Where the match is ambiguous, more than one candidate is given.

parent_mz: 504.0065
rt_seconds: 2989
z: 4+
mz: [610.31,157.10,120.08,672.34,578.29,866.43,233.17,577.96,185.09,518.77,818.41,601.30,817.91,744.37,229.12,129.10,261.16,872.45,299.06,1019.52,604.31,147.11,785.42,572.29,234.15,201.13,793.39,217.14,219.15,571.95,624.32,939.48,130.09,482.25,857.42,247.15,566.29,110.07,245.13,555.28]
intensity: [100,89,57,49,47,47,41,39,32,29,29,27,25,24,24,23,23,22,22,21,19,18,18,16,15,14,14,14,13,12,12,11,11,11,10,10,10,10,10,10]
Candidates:
1. SPPPFFYRLDHTSSFSK | secure
Modified residues: none
Chemical formula: C95H133N23O26
Monoisotopic mass: 2011.9792 Da
Precursor mass error: +8.8 ppm
Protein: Protein phosphatase Slingshot homolog 1 (SSH1, Q8WYL5)
Neutral mass: 2011.997 Da
Order not fixed by the main ion series: F6-D10, H11-T12, S13-F15
Annotated peaks: y_1 = 147.11, y_2 = 234.15, y_5 = 555.28, y_7 = 793.39, y_12++ = 744.37, y_13++ = 817.91, y_14++ = 866.43, y_14+++ = 577.96, y_15+++ = 610.31, y_16++++ = 482.25, b_2 = 185.09, y_1-H2O = 129.10, y_1-NH3 = 130.09, y_14-H2O++ = 857.42, a_2 = 157.10, internal LD-CO = 201.13, internal PF-CO = 217.14, internal LD = 229.12, internal PF = 245.13, immonium H = 110.07, immonium F = 120.08, y_14+++ isotope = 578.29, y_13++ isotope = 818.41

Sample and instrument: The sample derives from Homo sapiens. Digestion enzyme: trypsin. Fragmentation type: HCD.